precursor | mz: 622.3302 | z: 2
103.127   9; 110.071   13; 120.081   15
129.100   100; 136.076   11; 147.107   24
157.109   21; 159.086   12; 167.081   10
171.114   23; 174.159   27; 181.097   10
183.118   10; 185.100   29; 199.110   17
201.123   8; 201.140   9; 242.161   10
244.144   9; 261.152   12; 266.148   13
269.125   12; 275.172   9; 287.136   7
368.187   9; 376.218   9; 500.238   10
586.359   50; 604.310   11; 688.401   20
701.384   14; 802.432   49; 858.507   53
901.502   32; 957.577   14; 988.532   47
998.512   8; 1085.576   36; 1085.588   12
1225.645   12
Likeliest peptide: GTPSVTDPLTGAK - confident, 99%
Molecular formula: C53H90N14O20 | Explained intensity: 30% | Bonds covered: 8 of 12 | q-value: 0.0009
Annotated peaks: 275.17 y3 +GAK, 376.22 y4 +T, 586.36 y6 +PL, 701.38 y7 +D, 802.43 y8 +T, 901.50 y9 +V, 988.53 y10 +S, 1085.59 y11 +P, 201.12 y2-17, 500.24 int(PSVTD)

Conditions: Protein cleavage by trypsin.